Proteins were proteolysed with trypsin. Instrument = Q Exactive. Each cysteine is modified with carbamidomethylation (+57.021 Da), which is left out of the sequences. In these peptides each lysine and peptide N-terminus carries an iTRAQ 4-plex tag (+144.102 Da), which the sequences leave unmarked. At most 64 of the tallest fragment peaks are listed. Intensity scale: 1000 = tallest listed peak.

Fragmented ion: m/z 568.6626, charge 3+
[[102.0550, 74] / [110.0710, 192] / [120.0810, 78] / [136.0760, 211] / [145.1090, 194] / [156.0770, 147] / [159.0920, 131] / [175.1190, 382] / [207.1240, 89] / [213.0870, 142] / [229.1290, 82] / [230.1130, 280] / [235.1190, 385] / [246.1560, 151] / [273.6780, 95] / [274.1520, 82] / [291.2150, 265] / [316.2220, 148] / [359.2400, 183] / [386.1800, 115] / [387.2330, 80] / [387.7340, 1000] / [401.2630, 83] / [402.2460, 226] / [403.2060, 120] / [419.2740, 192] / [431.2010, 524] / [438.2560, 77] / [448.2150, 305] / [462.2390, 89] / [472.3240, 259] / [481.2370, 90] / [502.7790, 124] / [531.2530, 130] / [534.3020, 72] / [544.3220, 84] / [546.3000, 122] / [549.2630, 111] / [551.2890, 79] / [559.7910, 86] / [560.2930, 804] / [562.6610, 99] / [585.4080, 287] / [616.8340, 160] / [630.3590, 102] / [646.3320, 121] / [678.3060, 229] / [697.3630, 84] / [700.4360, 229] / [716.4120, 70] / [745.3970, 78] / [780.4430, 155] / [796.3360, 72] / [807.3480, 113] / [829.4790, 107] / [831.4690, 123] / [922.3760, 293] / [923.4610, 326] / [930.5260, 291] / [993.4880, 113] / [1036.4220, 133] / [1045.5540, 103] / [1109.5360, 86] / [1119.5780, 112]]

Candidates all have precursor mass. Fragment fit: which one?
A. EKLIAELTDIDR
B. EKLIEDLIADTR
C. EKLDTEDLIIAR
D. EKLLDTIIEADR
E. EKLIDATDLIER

Candidate C.

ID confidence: 0.99
Annotation: 102.0550 is immonium E, 145.1090 is cleaved tag, 175.1190 is y1, 229.1290 is y2-NH3, 246.1560 is y2, 273.6780 is b2²⁺, 274.1520 is b1, 359.2400 is y3, 387.7340 is b4²⁺, 438.2560 is b5²⁺, 472.3240 is y4, 502.7790 is b6²⁺, 551.2890 is b7-H2O²⁺, 560.2930 is b7²⁺, 562.6610 is parent-H2O³⁺, 585.4080 is y5, 616.8340 is b8²⁺, 700.4360 is y6, 829.4790 is y7, 930.5260 is y8, 1045.5540 is y9, 1119.5780 is b7